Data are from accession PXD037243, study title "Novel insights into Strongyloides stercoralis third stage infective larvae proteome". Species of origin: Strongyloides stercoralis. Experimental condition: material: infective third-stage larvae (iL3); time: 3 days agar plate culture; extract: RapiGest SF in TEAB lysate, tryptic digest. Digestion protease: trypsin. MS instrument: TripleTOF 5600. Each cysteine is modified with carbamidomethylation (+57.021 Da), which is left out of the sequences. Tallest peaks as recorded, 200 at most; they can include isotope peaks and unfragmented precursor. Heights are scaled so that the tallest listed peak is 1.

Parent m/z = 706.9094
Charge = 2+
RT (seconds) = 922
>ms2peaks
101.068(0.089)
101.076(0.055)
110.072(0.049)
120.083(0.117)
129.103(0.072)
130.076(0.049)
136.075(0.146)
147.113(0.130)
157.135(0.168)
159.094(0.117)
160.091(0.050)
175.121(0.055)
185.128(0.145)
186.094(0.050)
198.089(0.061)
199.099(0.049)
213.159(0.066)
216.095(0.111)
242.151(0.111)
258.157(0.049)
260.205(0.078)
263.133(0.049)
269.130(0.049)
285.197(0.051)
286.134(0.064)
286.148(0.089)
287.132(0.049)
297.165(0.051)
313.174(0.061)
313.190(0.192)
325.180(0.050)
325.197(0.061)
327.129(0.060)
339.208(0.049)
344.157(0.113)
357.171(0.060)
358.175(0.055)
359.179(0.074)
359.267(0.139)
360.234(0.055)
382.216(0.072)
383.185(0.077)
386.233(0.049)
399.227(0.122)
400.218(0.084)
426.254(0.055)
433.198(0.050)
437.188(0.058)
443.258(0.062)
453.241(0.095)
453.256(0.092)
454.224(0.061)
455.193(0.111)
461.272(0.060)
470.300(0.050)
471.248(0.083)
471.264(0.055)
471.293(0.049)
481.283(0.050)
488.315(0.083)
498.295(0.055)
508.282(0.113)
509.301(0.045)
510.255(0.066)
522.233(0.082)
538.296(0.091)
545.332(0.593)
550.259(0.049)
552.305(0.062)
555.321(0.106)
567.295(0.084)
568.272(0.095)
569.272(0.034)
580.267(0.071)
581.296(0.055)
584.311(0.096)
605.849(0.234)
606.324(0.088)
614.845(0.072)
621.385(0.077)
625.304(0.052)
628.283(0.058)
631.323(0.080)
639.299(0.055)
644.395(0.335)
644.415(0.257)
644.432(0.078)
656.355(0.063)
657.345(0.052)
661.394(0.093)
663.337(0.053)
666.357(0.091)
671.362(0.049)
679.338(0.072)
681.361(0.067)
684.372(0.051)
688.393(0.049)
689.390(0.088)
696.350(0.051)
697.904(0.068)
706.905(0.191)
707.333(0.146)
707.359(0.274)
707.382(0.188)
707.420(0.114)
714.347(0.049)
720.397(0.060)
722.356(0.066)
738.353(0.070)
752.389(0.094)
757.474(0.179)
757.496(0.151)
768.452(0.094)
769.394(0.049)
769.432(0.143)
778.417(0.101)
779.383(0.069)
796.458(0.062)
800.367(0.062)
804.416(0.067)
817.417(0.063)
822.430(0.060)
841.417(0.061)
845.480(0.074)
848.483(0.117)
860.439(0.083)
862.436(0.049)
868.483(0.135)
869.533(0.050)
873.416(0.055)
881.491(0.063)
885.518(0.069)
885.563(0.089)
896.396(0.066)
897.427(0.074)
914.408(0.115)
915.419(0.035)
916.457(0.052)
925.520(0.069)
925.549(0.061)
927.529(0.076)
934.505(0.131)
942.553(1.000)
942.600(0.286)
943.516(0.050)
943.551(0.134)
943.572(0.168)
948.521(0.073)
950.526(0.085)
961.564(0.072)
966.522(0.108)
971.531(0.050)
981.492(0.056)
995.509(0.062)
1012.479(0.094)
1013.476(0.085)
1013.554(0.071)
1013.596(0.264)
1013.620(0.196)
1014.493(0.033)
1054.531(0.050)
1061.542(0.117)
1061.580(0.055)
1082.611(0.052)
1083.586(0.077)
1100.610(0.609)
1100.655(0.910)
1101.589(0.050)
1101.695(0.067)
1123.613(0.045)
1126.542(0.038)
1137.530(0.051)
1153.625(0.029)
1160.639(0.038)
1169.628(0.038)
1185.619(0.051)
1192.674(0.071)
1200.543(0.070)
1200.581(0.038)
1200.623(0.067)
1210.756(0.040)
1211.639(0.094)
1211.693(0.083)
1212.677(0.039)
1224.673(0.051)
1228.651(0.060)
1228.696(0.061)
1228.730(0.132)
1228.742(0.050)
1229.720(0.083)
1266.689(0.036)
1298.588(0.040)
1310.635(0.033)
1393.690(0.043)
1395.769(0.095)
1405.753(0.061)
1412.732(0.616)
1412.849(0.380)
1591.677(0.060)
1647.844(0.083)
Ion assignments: 147.113 (y1 +K); 359.267 (y3 +VL); 488.315 (y4 +E); 545.332 (y5 +G); 644.395 (y6 +V); 757.474 (y7 +I); 942.553 (y9 +GQ); 1013.596 (y10 +A); 1100.610 (y11 +S); 1228.696 (y12 +Q); 614.845 (y12 2+); 185.128 (b2 +AL); 313.190 (b3 +Q); 400.218 (b4 +S); 471.248 (b5 +A); 769.432 (b8 +GQI); 868.483 (b9 +V); 925.520 (b10 +G); 1054.531 (b11 +E); 1153.625 (b12 +V); 1266.689 (b13 +L); 129.103 (y1-H2O); 470.300 (y4-H2O); 498.295 (y10-H2O 2+); 1082.611 (y11-H2O); 1083.586 (y11-NH3); 1211.639 (y12-NH3); 605.849 (y12-H2O 2+); 606.324 (y12-NH3 2+); 382.216 (b4-H2O); 383.185 (b4-NH3); 453.241 (b5-H2O); 454.224 (b5-NH3); 639.299 (b7-NH3); 752.389 (b8-NH3); 157.135 (a2); 285.197 (a3); 443.258 (a5); 697.904 (precursor-H2O 2+); 706.905 (precursor 2+); 216.095 (internal-SAG); 287.132 (internal-QSA); 344.157 (internal-QSAG); 943.551 (y9 13C)
ID: ALQSAGQIVGEVLK
ID confidence: 0.99
PTMs: none | Theoretical neutral mass: 1411.8035 Da | Intensity explained: 33% | Bond coverage: 11 of 13 | Protein match: AAA domain-containing protein (A0A0K0E9K9) | Location: 52-65 | Measured neutral mass: 1411.804 Da | Order not shown by the fragments: A1-L2, G6-Q7